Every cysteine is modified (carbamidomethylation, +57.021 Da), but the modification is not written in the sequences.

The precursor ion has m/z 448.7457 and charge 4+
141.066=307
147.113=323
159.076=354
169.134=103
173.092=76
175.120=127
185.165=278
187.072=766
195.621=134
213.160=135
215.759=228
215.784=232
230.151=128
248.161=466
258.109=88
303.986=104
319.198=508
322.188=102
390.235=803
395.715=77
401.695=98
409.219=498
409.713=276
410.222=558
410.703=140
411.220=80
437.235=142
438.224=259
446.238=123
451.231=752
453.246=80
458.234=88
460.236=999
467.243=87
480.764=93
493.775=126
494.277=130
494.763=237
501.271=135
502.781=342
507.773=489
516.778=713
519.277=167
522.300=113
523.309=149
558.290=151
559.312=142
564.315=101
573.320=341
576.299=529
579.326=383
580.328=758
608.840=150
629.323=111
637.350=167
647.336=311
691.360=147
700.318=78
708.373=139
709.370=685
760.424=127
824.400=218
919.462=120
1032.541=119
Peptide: VLEHTTHTLLAGEAATK
Match confidence: near certain
Error: +0.6 ppm; Bond coverage: 11 of 16; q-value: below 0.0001; Source protein: N(4)-(Beta-N-acetylglucosaminyl)-L-asparaginase (AGA, F1MGY9); Residues: 118-134; Order taken from the database: V1-L2, E3-H7
Peak identities:
y1: 147.113
y2: 248.161
y3: 319.198
y4: 390.235
y4++: 195.621
y5: 519.277
y6: 576.299
y7: 647.336
y8: 760.424
b2: 213.160
b7++: 409.713
b8: 919.462
b8++: 460.236
b9: 1032.541
b9++: 516.778
b10++: 573.320
b11++: 608.840
b12++: 637.350
y2-H2O: 230.151
y5-H2O: 501.271
y6-H2O: 558.290
y7-H2O: 629.323
b8-H2O++: 451.231
b9-H2O++: 507.773
b10-H2O++: 564.315
a2: 185.165
internal AT: 173.092
internal AGE: 258.109
internal THTL: 453.246
Looks chimeric with: ADEGISFR [z=2] - y1 175.120, b2 187.072, y2 322.188, y3 409.219, y4 522.300, y5 579.326, y6 708.373

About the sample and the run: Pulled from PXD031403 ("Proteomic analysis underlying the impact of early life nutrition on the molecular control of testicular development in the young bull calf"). The sample was prepared from Bos taurus. The sample: material: testes parenchyma. Peptides were produced with trypsin as the protease. Which instrument and fragmentation? Q Exactive and HCD.